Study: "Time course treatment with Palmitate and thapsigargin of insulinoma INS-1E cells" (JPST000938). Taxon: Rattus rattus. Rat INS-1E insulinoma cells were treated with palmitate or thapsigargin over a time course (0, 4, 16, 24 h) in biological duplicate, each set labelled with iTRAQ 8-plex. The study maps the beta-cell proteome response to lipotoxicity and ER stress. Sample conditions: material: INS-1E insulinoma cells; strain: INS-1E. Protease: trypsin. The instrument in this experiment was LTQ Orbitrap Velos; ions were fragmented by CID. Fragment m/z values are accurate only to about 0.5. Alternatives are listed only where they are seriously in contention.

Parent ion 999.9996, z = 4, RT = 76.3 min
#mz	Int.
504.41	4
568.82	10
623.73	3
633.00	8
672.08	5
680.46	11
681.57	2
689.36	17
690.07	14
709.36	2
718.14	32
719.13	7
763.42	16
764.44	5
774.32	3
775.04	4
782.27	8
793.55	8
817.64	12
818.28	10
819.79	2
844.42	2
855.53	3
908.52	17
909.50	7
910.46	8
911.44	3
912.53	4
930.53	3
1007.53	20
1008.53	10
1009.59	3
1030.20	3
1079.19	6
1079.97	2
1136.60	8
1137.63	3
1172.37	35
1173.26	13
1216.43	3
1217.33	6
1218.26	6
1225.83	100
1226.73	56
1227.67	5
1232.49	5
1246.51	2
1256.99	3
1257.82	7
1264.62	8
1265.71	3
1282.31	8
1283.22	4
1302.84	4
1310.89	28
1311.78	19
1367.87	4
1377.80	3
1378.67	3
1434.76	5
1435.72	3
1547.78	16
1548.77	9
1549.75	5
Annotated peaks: 568.82 b7++; 633.00 b8++; 680.46 b3; 681.57 b3 13C; 689.36 b9++; 718.14 b10++; 763.42 y7; 764.44 y7 13C; 793.55 b4; 817.64 y18+++; 908.52 b5; 1007.53 b6; 1008.53 b6 13C; 1136.60 b7; 1137.63 b7 13C; 1225.83 y18++; 1264.62 b8; 1265.71 b8 13C; 1282.31 y19++; 1310.89 y20++; 1377.80 b9; 1378.67 b9 13C; 1434.76 b10; 1435.72 b10 13C; 1547.78 b11; 1548.77 b11 13C
Interpretation: (+304.21)-LM(+15.99)DLDVEQLGIPEQEYSC(+57.02)VVK(+304.21)M(+31.99)PSGEFAR
Confidence in the match: 35%
Runners-up: another sequence or form (confidence 65%)
Observed mass: 3995.969 Da